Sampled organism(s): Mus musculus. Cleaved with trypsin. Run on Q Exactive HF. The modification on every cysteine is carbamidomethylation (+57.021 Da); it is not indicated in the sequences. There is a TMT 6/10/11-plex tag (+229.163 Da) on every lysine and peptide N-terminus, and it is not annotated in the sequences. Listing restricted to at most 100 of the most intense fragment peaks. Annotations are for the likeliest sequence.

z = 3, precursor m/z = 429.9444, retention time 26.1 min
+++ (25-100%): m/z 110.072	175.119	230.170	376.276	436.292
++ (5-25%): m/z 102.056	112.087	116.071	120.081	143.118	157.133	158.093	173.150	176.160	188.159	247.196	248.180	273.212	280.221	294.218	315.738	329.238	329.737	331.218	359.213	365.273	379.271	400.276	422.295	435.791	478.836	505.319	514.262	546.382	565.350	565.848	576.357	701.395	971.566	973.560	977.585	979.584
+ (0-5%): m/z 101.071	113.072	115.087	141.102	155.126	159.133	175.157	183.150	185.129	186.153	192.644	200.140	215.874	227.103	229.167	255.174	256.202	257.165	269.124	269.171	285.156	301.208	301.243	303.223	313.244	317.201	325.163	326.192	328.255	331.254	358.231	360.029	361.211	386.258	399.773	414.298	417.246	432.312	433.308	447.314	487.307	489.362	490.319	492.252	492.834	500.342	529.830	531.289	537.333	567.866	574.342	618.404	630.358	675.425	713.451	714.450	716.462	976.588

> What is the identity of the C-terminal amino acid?
Arginine [R].

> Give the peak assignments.
175.119 -> y1 +R, 417.246 -> y3 +LE, 531.289 -> y4 +N, 630.358 -> y5 +V, 701.395 -> y6 +A, 294.218 -> b1²⁺ +K, 329.737 -> b2²⁺ +A, 379.271 -> b3²⁺ +V, 436.292 -> b4²⁺ +N, 492.834 -> b5²⁺ +L, 158.093 -> y1-NH3, 514.262 -> y4-NH3, 285.156 -> int(AVN), 102.056 -> imm. E, 112.087 -> imm. R-NH3, 230.170 -> intact tag

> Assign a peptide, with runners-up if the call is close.
  KAVNLER, probability 99%